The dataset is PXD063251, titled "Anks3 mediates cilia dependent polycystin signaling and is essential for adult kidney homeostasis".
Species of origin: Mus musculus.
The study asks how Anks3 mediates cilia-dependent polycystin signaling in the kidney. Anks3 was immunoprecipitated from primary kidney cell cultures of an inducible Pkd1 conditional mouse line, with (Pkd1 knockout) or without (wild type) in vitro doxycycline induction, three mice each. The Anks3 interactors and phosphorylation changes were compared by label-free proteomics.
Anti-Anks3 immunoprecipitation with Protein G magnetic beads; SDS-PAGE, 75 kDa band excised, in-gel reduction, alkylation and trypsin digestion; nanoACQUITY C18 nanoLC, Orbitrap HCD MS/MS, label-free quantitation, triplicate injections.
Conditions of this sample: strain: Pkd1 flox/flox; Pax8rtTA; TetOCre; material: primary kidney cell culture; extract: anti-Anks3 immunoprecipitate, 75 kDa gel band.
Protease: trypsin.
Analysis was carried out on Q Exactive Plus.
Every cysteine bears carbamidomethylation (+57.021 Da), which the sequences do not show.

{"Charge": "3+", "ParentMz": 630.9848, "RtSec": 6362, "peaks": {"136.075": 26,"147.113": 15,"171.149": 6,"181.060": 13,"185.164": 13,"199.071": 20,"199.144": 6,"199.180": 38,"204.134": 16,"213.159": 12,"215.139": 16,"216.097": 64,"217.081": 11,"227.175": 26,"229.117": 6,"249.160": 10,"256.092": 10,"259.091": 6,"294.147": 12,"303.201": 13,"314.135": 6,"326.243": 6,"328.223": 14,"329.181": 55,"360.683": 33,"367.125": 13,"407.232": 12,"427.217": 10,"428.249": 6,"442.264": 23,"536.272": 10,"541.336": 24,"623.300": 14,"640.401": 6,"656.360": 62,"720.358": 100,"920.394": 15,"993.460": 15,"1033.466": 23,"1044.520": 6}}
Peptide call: SQLIVVEEGSEPSELM(+15.99)K 99%
PTMs: oxidation on M16
Formula: C80H135N19O31S
Monoisotopic mass: 1889.9292 Da
Error: +1.8 ppm
Intensity explained: 77%
Measured neutral mass: 1889.933 Da
Order taken from the database: S1-Q2, G9-E11
What each peak is: 147.113 is y(1), 171.149 is internal VV-CO, 185.164 is internal IV-CO, 199.071 is b(2)-NH3, 199.144 is internal VV, 199.180 is internal LI-CO, 213.159 is internal IV, 216.097 is b(2), 217.081 is internal SE, 227.175 is internal LI, 229.117 is internal VE, 259.091 is internal EE, 294.147 is y(2), 314.135 is internal SEP, 326.243 is internal LIV, 329.181 is b(3), 360.683 is y(6)^2, 407.232 is y(3), 427.217 is internal PSEL, 442.264 is b(4), 536.272 is y(4), 541.336 is b(5), 623.300 is y(5), 640.401 is b(6), 656.360 is y(6)-CH4SO, 720.358 is y(6), 993.460 is y(9)